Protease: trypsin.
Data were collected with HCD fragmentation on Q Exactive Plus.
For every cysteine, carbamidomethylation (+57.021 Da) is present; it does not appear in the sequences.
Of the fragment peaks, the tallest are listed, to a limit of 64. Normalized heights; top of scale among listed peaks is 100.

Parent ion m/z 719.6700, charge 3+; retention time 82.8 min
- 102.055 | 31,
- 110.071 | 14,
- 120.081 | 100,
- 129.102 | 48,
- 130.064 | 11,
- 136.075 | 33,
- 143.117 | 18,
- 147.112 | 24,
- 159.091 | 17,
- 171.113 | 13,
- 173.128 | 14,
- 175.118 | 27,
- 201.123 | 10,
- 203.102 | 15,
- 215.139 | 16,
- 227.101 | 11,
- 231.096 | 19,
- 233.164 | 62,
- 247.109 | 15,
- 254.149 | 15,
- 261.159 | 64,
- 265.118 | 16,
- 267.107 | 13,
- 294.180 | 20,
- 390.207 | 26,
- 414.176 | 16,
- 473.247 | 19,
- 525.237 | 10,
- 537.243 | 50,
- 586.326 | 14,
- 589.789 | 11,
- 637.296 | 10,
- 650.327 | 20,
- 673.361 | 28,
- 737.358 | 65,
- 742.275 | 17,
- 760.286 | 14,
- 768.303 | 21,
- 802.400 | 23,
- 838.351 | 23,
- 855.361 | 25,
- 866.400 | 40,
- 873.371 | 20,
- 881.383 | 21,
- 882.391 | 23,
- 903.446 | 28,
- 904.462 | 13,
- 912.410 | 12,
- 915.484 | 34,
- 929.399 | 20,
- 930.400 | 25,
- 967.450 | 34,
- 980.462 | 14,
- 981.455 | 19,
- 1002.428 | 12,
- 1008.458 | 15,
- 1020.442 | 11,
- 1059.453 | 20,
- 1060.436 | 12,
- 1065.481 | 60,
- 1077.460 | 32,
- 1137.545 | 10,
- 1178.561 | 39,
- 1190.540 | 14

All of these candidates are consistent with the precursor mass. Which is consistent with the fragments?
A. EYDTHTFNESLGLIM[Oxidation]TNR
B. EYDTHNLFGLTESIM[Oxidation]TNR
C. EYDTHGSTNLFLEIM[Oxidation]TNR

Candidate B: EYDTHNLFGLTESIM[Oxidation]TNR.

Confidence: 99%
Ion assignments:
175.118	y1
390.207	y3
537.243	y4
650.327	y5
737.358	y6
866.400	y7
967.450	y8
1137.545	y10
760.286	b6
873.371	b7
1020.442	b8
1077.460	b9
1190.540	b10
473.247	y4-CH4SO
586.326	y5-CH4SO
673.361	y6-CH4SO
802.400	y7-CH4SO
903.446	y8-CH4SO
742.275	b6-H2O
855.361	b7-H2O
1002.428	b8-H2O
1059.453	b9-H2O
1060.436	b9-NH3
637.296	b11-H2O++
102.055	a1
265.118	a2
143.117	int(GL-CO)
171.113	int(GL)
173.128	int(SI-CO)
201.123	int(SI)
203.102	int(TE-CO)
215.139	int(LT)
231.096	int(TE)
233.164	int(LF-CO)
261.159	int(LF)
110.071	imm H
120.081	imm F
136.075	imm Y